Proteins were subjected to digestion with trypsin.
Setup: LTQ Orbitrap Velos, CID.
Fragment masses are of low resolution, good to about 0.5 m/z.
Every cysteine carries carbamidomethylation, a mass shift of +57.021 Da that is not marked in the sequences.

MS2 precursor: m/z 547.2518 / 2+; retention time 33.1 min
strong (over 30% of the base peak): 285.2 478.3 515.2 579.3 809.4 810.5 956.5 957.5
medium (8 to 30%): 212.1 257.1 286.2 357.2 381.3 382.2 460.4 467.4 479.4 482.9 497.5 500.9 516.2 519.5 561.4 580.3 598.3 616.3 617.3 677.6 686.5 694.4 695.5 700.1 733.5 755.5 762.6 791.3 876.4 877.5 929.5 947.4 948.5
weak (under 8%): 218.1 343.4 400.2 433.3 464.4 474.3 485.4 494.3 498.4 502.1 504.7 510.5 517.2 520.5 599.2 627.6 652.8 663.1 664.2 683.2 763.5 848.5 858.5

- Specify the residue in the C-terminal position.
  K (lysine).

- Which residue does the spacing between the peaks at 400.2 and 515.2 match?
  The step is 115.0; aspartate (D) has residue mass 115.0 and matches it.

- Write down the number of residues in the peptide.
  Residues: 9.

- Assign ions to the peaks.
  y2 +AK 218.1 | y3 +Y 381.3 | y4 +P 478.3 | y5 +T 579.3 | y6 +D 694.4 | y7 +D 809.4 | y8 +F 956.5 | b2 +HF 285.2 | b3 +D 400.2 | b4 +D 515.2 | b5 +T 616.3 | b6++ +P 357.2 | b7 +Y 876.4 | b8 +A 947.4 | b8++ 474.3 | b3-H2O 382.2 | b5-H2O 598.3 | b7-H2O 858.5 | b8-H2O 929.5 | a2 257.1 | y4 iso1 479.4 | b4 iso1 516.2 | y5 iso1 580.3 | b5-H2O iso1 599.2 | b5 iso1 617.3 | y6 iso1 695.5 | y7 iso1 810.5 | b7 iso1 877.5 | b8 iso1 948.5 | y8 iso1 957.5

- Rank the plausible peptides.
  1) HFDDTPYAK, probability 0.99

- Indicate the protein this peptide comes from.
  Pts system, lichenan-specific IIa component (licA, Q602A8, Mesomycoplasma hyopneumoniae), residues 247 to 255.

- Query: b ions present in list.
  b2, b3, b4, b5, b6, b7 and b8.

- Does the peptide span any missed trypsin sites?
  Missed cleavages: none.